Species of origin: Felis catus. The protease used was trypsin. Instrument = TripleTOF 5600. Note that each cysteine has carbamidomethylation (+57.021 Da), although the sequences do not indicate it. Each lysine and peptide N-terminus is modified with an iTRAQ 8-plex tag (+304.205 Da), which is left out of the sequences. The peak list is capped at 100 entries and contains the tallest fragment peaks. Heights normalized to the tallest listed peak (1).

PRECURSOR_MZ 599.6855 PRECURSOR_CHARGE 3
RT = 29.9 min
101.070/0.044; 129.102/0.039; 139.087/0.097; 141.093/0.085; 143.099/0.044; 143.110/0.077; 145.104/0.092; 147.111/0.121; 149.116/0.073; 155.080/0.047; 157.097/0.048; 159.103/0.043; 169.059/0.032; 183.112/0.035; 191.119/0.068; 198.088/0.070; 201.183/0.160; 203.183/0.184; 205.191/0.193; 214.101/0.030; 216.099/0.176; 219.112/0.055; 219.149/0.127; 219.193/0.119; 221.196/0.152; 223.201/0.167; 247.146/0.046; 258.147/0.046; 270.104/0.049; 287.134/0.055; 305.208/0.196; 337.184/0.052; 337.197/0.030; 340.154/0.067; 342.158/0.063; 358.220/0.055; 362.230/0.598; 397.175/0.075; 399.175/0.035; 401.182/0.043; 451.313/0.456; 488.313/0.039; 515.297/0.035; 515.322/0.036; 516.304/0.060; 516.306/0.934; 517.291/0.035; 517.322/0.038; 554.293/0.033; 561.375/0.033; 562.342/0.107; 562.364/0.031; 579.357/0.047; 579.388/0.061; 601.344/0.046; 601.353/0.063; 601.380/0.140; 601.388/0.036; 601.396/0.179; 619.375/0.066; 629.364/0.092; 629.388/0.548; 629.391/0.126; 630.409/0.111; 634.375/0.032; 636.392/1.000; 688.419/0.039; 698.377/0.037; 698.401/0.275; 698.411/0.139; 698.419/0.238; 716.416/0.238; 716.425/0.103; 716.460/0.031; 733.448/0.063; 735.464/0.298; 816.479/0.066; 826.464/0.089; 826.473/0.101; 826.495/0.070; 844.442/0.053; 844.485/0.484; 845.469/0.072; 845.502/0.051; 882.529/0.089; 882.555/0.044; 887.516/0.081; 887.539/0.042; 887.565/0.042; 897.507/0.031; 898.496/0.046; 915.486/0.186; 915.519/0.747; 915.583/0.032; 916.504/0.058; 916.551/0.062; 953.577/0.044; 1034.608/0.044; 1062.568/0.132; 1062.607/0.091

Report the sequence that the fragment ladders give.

The precursor, m/z 599.6855 with charge state 3+, has neutral mass 1796.035 Da.

y series read C-terminus first; origin at water plus a proton (19.018):
y1 451.313: +432.295 = K(+304.21)
y2 579.388: +128.075 = Q
y3 636.392: +57.004 = G
y4 735.464: +99.072 = V
y5 882.529: +147.065 = F
y6 953.577: +71.048 = A
MH+ - last y ion: 843.46 = a gap, not read here

The b series goes from the N-terminus, and its starting value is a proton (1.007):
b1 362.230: +361.223 = G with the terminal +304.21
b3 516.306: +154.076 = a gap consistent with G + P
b4 629.391: +113.085 = L/I
b5 716.425: +87.034 = S
b6 844.485: +128.060 = Q
b7 915.519: +71.034 = A

Partial sequence: G(154.076 Da)LSQAFVGQK. L is written for L/I.

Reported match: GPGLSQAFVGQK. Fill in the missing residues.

154.076 Da is PG, whose residues add up to 154.074.
Calculated mass 1796.041 Da; observed 1796.035 Da.

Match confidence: 0.99
Assigned peaks: 451.313 y1; 579.388 y2; 636.392 y3; 735.464 y4; 882.529 y5; 953.577 y6; 362.230 b1; 516.306 b3; 629.391 b4; 716.425 b5; 844.485 b6; 915.519 b7; 1062.607 b8; 562.342 y2-17; 619.375 y3-17; 698.411 b5-18; 826.473 b6-18; 897.507 b7-18; 898.496 b7-17; 488.313 a3; 601.396 a4; 129.102 internal-VG-28; 155.080 internal-PG; 157.097 internal-VG; 191.119 internal-AF-28; 198.088 internal-SQ-18; 216.099 internal-SQ; 219.112 internal-AF; 219.149 internal-FV-28; 247.146 internal-FV; 287.134 internal-SQA; 554.293 internal-PGLSQA; 101.070 imm(Q)